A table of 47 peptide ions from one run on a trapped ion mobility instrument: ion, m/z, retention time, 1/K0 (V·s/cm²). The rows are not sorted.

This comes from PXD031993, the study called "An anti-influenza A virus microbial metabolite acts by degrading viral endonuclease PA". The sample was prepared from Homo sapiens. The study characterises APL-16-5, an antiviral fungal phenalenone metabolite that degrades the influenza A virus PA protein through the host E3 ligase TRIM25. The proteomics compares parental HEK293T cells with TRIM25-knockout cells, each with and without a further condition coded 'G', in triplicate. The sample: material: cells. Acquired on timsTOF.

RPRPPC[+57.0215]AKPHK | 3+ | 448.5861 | 4.8 min | 0.849
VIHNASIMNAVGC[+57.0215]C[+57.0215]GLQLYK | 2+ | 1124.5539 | 54.7 min | 1.268
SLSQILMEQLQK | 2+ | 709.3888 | 68.3 min | 1.004
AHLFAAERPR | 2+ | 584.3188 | 11.2 min | 0.945
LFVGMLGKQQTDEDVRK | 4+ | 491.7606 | 30.4 min | 0.794
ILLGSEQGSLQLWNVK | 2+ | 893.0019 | 70.5 min | 1.128
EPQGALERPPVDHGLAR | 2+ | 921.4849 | 21.4 min | 1.179
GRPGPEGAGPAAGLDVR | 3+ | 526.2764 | 23.5 min | 0.779
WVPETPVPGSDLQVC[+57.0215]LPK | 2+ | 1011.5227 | 68.4 min | 1.207
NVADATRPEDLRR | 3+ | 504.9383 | 11.4 min | 0.803
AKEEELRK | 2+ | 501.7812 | 3.6 min | 0.833
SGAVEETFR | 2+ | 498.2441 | 17.2 min | 0.828
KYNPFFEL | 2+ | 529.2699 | 65.1 min | 0.825
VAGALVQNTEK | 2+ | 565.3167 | 14.0 min | 0.920
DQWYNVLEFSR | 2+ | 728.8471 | 71.7 min | 0.994
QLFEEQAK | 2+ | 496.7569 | 19.2 min | 0.869
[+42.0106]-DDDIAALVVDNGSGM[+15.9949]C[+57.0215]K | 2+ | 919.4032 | 66.1 min | 1.199
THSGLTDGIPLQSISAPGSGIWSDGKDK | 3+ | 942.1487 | 59.6 min | 1.066
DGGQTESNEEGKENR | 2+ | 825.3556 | 6.3 min | 1.026
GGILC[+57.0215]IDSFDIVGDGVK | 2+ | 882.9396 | 78.9 min | 1.115
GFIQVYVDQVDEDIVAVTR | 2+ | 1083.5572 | 88.9 min | 1.242
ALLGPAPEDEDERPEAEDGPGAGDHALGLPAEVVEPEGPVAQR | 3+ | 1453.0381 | 60.4 min | 1.235
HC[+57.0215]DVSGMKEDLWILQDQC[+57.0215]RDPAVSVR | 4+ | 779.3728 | 53.2 min | 0.978
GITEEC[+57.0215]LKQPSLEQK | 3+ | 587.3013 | 27.2 min | 0.802
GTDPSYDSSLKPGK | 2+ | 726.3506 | 13.3 min | 1.010
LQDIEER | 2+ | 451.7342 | 12.6 min | 0.819
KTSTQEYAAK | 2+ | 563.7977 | 6.6 min | 0.910
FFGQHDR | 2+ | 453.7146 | 10.9 min | 0.818
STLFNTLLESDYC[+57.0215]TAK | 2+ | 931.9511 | 69.5 min | 1.144
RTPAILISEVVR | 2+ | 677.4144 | 48.4 min | 0.998
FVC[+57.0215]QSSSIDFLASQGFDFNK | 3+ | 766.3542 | 76.1 min | 1.020
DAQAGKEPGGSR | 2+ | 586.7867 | 6.1 min | 0.915
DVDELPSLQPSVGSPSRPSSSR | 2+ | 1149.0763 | 42.3 min | 1.214
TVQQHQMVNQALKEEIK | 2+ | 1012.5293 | 23.8 min | 1.252
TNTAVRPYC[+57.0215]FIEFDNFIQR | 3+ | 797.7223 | 72.9 min | 0.937
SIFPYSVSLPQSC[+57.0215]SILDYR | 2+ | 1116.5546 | 80.4 min | 1.267
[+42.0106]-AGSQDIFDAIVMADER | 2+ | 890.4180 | 87.1 min | 1.188
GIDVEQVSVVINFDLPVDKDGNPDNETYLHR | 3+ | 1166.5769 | 77.2 min | 1.173
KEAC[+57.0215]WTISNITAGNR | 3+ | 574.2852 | 38.0 min | 0.817
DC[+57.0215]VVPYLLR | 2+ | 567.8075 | 60.5 min | 0.897
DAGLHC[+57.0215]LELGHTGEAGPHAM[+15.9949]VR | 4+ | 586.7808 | 27.5 min | 0.917
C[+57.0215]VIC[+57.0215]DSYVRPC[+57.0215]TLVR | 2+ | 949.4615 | 42.1 min | 1.182
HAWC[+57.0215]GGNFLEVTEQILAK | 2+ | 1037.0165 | 79.5 min | 1.200
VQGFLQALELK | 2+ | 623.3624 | 69.8 min | 0.957
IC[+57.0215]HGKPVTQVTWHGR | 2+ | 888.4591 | 10.9 min | 1.122
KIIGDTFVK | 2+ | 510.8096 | 24.8 min | 0.875
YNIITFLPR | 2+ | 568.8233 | 70.0 min | 0.900